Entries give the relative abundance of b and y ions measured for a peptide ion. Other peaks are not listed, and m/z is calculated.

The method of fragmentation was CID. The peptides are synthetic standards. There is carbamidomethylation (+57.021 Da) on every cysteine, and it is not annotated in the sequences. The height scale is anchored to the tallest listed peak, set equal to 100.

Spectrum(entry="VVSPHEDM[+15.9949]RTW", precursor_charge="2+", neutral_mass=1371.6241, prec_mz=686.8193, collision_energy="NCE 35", mz=[286.176,306.145,383.229,462.246,495.709,520.288,534.251,544.235,584.774,587.751,609.281,637.285,649.330,724.308,764.357,853.351,990.410,1087.463,1174.495], y=[4,1,2,3,90,5,4,100,19,67,29,9,6,11,21,16,7,14,9], assignment=["b3","y2","b4","y3","y7++","b5","b9++","y8++","b10++","y9++","y4","y10++","b6","y5","b7","y6","y7","y8","y9"])

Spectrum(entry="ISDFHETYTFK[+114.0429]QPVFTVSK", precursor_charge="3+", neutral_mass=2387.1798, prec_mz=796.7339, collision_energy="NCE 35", mz=[234.145,316.150,333.213,365.164,389.229,434.261,453.258,463.219,497.219,547.743,574.327,581.329,600.278,621.277,647.861,680.398,698.385,729.320,742.346,777.451,779.917,806.376,830.368,854.902,894.962,904.436,905.509,963.491,977.970,993.431,1028.494,1037.026,1078.028,1094.479,1121.544,1147.647,1241.547,1294.715,1483.685], y=[2,2,3,1,4,6,2,1,1,3,12,11,6,2,19,8,15,8,30,100,46,6,10,2,9,9,31,13,4,16,6,6,9,15,3,8,14,1,2], assignment=["y2","b3","y3","b6++","y7++","y4","y8++","b4","b8++","b9++","y9++","y5","b5","b10++","y10++","y6","y11++","b6","b11++","y7","y12++","b12++","b7","b13++","y14++","b14++","y8","y15++","b15++","b8","b16++","y16++","b17++","b9","b18++","y9","b10","y10","b11"])

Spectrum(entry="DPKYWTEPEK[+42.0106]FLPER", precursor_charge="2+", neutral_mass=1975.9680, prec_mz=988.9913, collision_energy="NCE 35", mz=[401.214,882.951,920.415,931.478,1057.568,1186.610,1287.658,1473.737,1636.801], y=[2,8,2,100,7,2,3,3,2], assignment=["y3","y13++","b7","y14++","y8","y9","y10","y11","y12"])

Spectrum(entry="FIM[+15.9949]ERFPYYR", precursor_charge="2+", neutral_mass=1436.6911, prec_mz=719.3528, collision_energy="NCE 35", mz=[261.160,338.182,347.173,373.187,408.195,451.238,469.234,501.246,515.759,537.238,550.765,589.277,598.298,632.297,645.819,693.339,745.367,840.407,901.468,937.460,1030.510,1100.523,1263.587,1290.630], y=[8,8,2,2,16,100,14,16,22,20,6,16,51,51,22,39,41,22,6,4,8,16,29,6], assignment=["b2","y2","b5++","y5++","b3","y6++","b7++","y3","y7++","b4","b8++","y8++","y4","b9++","y9++","b5","y5","b6","y6","b7","y7","b8","b9","y9"])

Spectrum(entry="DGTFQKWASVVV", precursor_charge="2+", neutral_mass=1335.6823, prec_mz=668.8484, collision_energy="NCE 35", mz=[217.155,403.255,511.241,532.300,549.230,560.775,582.824,610.309,611.335,660.372,677.325,788.466,863.405,916.525,934.442,1021.474,1120.542,1221.663], y=[6,3,1,1,4,40,2,100,11,10,3,3,2,1,8,5,33,1], assignment=["y2","y4","b9++","y9++","b5","b10++","y10++","b11++","y11++","y6","b6","y7","b7","y8","b8","b9","b10","y11"])

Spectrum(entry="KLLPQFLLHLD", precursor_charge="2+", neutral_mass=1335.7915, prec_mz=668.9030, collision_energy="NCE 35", mz=[242.186,247.129,355.270,364.229,384.188,452.323,491.771,497.272,545.842,548.313,580.382,602.384,610.356,727.450,757.424,840.534,885.483,953.618,982.536,1090.677,1095.620,1208.704], y=[3,3,23,3,16,1,8,9,95,9,6,52,6,5,6,14,2,45,100,12,21,13], assignment=["b2","y2","b3","b6++","y3","b4","y8++","y4","b9++","y9++","b5","b10++","y5","b6","y6","b7","y7","b8","y8","b9","y9","y10"])

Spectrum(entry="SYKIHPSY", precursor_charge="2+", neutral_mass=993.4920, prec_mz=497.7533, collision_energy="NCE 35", mz=[182.081,251.103,252.116,269.113,315.174,363.700,366.166,372.706,379.198,407.216,454.237,492.282,503.225,616.309,629.341,726.393,744.404,813.425], y=[4,9,1,10,1,9,100,9,6,38,8,9,1,18,98,5,32,2], assignment=["y1","b2","y4++","y2","b5++","b6++","y3","y6++","b3","b7++","y7++","b4","y4","y5","b5","b6","y6","b7"])

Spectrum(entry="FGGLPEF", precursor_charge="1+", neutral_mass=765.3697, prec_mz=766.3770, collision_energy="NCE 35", mz=[262.119,295.129,375.203,392.182,472.255,505.266,601.298,619.309], y=[1,1,2,100,1,3,22,2], assignment=["b3","y2","b4","y3","b5","y4","b6","y6"])

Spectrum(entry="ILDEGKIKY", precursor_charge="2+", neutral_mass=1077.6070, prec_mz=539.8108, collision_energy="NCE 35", mz=[182.081,227.175,310.176,342.202,423.260,426.727,449.274,483.269,769.445,852.446,897.540,965.530], y=[28,27,9,1,3,6,21,12,5,100,63,4], assignment=["y1","b2","y2","b3","y3","y7++","b8++","y8++","b7","y7","b8","y8"])